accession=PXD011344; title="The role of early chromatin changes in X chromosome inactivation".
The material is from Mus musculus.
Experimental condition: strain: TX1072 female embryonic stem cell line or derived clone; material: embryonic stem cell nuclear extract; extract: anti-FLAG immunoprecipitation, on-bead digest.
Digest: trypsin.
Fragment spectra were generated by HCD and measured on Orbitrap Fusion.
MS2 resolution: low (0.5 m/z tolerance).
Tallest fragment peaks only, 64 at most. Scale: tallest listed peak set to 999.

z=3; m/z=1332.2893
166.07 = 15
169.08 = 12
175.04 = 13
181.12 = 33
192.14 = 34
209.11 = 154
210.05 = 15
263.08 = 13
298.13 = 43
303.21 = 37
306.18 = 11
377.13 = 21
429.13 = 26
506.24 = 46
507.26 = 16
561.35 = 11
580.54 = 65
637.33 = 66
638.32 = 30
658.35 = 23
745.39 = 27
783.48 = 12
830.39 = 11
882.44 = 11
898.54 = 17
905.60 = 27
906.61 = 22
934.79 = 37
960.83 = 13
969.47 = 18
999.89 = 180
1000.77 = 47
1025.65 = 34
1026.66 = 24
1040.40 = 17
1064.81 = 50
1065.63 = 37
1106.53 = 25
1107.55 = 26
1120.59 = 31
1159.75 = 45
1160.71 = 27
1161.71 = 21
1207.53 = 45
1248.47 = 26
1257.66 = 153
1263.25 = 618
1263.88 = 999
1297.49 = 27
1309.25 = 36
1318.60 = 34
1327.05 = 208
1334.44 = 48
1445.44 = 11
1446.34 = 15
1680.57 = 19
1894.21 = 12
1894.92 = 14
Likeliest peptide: AHPAEMPKEDSTTFANREDSVVAETQLASHSPEEQR
Reliability: fairly confident, 90%
Other possibilities: n/a
Mods: none
Formula: C166H260N50O63S
Monoisotopic mass: 3993.8399 Da
Share of listed intensity explained: 33%
Bond coverage: 13 of 35
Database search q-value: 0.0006
Source protein: LIM domain only 7 (Lmo7, A0AAQ4VMW3)
Residues: 783-818
Taxon: Mus musculus
Neutral mass: 3993.846 Da
Stretches of unproven order: A1-H2, P7-D10, S11-D19, S20-T25, Q26-A28, P32-E34, Q35-R36
Fragment matches: a(2) 181.12, b(2) 209.11, y(2) 303.21, b(3) 306.18, b(4) 377.13, b(5) 506.24, b(5) 13C 507.26, b(6) 637.33, b(6) 13C 638.32, y(5) 658.35, y(6) 745.39, y(7) 882.44, b(25)+++ 905.60, y(8) 969.47, b(19)++ 1064.81, b(10) 1106.53, y(34)+++ 1263.25